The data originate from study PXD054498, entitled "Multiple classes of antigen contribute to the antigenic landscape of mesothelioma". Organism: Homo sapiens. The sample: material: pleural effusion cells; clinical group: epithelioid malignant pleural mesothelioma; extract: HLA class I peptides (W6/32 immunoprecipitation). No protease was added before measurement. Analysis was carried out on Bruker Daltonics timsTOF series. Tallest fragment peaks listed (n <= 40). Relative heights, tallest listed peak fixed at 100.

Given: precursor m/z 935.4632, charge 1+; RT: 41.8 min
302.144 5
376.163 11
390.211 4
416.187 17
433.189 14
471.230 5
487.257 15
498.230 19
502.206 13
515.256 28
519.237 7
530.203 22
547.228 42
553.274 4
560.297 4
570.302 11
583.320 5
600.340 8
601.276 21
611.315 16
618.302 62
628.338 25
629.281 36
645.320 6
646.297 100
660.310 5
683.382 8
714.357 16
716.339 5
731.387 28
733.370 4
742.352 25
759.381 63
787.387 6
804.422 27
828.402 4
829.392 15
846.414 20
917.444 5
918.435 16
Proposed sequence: MPFGNVISA
Estimated probability: 99%
Modified residues: none
Elemental formula: C42H66N10O12S
Calculated monoisotopic mass: 934.4582 Da
Share of listed intensity explained: 78%
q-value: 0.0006
Protein: CUGBP Elav-like family member 2 (CELF2, O95319)
Species: Homo sapiens
Precursor neutral mass: 934.456 Da
Order taken from the database: P2-F3
Labelled peaks: {"646.297": "b6", "759.381": "b7", "618.302": "a6", "547.228": "b5", "629.281": "b6-NH3", "515.256": "internal PFGNV", "731.387": "a7", "804.422": "y8", "628.338": "internal PFGNVI", "742.352": "b7-NH3", "530.203": "b5-NH3", "846.414": "b8", "416.187": "internal PFGN", "918.435": "p-NH3", "829.392": "b8-NH3", "433.189": "b4", "376.163": "b3", "519.237": "a5", "787.387": "y8-NH3", "302.144": "internal PFG", "917.444": "p-H2O", "560.297": "y6", "828.402": "b8-H2O"}